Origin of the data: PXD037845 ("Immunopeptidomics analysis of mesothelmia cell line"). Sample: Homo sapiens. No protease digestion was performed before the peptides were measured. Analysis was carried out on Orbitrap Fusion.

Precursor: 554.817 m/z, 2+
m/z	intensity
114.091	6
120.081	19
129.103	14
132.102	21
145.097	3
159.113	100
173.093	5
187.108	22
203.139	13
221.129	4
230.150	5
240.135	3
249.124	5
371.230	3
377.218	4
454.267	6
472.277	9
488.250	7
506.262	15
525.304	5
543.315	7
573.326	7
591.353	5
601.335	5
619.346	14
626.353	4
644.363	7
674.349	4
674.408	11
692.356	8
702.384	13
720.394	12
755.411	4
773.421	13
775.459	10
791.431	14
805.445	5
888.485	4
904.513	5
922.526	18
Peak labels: 132.10 [y1]; 203.14 [y2]; 674.41 [y6]; 775.46 [y7]; 922.53 [y8]; 187.11 [b2]; 692.36 [b6]; 805.45 [b7]; 114.09 [y1-H2O]; 904.51 [y8-H2O]; 674.35 [b6-H2O]; 888.49 [b8-H2O]; 159.11 [a2]; 145.10 [int TA-CO]; 173.09 [int TA]; 221.13 [int FT-CO]; 230.15 [int TK]; 249.12 [int FT]; 371.23 [int KEL]; 377.22 [int FTK]; 472.28 [int TKEL]; 506.26 [int FTKE]; 120.08 [imm F]
Proposed sequence: SVFTKELTAL
Confidence: near certain, 99%
Theoretical neutral mass: 1107.6176 Da
Matched intensity: 68%
Cleavages seen: 7 of 9
Source protein: Arf-GAP with SH3 domain, ANK repeat and PH domain-containing protein 2 (ASAP2, O43150)
Organism: Homo sapiens
Order not fixed by the main ion series: S1-V2, K5-E6